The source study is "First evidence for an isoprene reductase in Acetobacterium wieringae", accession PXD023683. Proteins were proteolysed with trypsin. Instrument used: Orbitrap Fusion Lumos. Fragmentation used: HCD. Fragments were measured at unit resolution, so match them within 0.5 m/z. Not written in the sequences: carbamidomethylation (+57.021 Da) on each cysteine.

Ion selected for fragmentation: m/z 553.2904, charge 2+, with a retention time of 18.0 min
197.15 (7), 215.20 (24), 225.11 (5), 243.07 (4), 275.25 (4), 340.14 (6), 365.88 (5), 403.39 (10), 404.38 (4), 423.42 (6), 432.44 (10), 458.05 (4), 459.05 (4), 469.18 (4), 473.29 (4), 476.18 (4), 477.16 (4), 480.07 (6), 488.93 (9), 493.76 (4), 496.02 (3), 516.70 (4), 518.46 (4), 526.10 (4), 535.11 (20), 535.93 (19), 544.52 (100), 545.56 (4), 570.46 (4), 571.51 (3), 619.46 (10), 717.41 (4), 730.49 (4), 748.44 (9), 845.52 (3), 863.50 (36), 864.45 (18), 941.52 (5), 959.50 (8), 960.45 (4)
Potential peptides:
- EIDETDKKK - confident, 99%
Mods: none | Calculated mass: 1104.5663 Da | Precursor error: -0.0 ppm | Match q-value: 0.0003 | Neutral mass: 1104.566 Da
Labelled peaks:
197.15 7 ?
215.20 24 a2
225.11 5 b2-H2O
243.07 4 b2
275.25 4 y2
340.14 6 b3-H2O
365.88 5 ?
403.39 10 y3
404.38 4 y3 isotope
423.42 6 ?
432.44 10 y7++
458.05 4 ?
459.05 4 ?
469.18 4 b4-H2O
473.29 4 ?
476.18 4 ?
477.16 4 ?
480.07 6 ?
488.93 9 y8++
493.76 4 ?
496.02 3 ?
516.70 4 ?
518.46 4 y4
526.10 4 ?
535.11 20 ?
535.93 19 ?
544.52 100 parent-H2O++
545.56 4 ?
570.46 4 ?
571.51 3 ?
619.46 10 y5
717.41 4 ?
730.49 4 y6-H2O
748.44 9 y6
845.52 3 y7-H2O
863.50 36 y7
864.45 18 y7 isotope
941.52 5 b8-H2O
959.50 8 b8
960.45 4 b8 isotope